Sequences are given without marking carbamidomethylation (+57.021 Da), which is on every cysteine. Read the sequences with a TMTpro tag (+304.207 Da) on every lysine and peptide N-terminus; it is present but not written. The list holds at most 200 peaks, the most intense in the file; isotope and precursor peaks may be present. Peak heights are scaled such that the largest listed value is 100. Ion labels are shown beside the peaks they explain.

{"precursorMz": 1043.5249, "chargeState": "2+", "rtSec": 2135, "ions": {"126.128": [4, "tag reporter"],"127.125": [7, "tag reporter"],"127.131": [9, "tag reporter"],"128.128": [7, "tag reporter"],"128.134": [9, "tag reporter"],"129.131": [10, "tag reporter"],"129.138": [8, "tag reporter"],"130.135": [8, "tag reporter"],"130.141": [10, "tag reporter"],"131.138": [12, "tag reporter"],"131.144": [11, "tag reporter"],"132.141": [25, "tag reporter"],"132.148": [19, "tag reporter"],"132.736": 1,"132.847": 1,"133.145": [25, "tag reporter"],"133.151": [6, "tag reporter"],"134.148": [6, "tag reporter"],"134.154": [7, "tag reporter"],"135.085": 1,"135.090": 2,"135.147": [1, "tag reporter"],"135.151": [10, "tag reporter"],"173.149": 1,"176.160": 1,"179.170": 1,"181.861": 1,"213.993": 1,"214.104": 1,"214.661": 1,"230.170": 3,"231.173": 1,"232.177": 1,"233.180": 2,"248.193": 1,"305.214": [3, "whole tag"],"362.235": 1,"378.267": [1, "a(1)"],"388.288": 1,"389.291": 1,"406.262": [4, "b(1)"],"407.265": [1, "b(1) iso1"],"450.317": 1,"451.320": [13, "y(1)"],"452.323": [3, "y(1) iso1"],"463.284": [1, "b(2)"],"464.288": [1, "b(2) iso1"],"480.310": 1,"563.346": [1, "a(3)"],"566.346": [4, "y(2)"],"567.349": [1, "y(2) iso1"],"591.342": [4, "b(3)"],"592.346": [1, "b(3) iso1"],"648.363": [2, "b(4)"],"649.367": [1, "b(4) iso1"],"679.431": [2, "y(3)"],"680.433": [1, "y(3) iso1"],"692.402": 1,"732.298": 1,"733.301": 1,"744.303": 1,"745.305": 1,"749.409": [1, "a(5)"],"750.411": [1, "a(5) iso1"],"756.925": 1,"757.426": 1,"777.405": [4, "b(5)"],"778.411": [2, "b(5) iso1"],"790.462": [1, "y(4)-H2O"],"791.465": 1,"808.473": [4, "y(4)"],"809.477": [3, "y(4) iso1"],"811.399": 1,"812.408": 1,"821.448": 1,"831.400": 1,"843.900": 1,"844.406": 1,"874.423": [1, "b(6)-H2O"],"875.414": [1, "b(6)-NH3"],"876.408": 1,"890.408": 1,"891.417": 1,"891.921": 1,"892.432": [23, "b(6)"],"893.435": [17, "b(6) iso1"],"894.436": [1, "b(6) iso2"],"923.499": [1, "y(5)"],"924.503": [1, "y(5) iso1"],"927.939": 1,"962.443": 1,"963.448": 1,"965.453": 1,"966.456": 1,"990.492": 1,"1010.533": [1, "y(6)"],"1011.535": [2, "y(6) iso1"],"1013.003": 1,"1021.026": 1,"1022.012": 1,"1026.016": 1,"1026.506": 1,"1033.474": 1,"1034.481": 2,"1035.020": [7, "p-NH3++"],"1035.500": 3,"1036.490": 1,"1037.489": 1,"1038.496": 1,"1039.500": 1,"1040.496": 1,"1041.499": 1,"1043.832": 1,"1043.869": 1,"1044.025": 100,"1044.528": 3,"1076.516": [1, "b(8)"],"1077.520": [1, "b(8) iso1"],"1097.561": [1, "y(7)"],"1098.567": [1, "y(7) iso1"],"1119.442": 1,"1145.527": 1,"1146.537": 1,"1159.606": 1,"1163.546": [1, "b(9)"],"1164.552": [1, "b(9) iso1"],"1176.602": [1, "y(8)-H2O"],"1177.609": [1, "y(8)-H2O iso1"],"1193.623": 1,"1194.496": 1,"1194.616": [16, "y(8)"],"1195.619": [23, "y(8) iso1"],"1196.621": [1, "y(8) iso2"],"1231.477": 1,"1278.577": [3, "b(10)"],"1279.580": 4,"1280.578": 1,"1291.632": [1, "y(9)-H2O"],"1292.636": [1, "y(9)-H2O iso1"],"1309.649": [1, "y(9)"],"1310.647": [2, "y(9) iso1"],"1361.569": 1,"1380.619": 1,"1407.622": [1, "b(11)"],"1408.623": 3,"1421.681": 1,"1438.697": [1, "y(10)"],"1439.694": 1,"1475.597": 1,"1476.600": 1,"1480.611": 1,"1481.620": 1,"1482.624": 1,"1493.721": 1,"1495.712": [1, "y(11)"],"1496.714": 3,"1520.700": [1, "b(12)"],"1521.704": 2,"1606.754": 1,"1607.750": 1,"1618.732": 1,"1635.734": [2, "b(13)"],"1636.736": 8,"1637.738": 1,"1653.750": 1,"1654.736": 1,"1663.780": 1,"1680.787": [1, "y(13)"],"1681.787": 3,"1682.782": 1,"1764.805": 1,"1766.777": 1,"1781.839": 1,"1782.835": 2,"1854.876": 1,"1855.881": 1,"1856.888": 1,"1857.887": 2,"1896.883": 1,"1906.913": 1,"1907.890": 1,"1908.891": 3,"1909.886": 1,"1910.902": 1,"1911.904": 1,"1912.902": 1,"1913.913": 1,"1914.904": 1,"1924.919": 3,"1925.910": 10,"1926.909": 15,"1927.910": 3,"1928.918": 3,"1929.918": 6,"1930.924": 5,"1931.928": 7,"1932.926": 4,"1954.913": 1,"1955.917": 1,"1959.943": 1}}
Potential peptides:
* TGQGEDPSSDELDK (0.99)
Modifications: only the fixed ones
Molecular formula: C74[13C]14H142N18[15N]4O35
Calculated monoisotopic mass: 2085.0359 Da
Precursor mass error: -0.3 ppm
Cleavages seen: 13 of 13
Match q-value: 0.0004
Source protein: E3 UFM1-protein ligase 1 (Ufl1, Q8CCJ3)
Taxon: Mus musculus
Measured neutral mass: 2085.035 Da
Order not shown by the fragments: none

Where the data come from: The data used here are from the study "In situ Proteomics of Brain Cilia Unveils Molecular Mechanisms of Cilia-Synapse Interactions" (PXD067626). The sample was prepared from Mus musculus. Proximity biotinylation with an Arl13b-TurboID knock-in mouse was used to map the proteome of primary cilia in brain and compare it with kidney cilia. Streptavidin-enriched biotinylated proteins from TurboID and control tissues were quantified by multiplexed TMTpro proteomics after high-pH fractionation. Streptavidin bead enrichment of biotinylated proteins, on-bead trypsin digestion, TMTpro labelling, pooling, high-pH reversed-phase fractionation (6 or 12 fractions); nanoLC on Accucore C18 with FAIMS on Orbitrap Exploris 480 or Ascend, HCD MS2. Sample conditions: extract: streptavidin-enriched biotinylated proteins; fraction: fraction 1. The digestion used trypsin. Fragment ions were generated by HCD.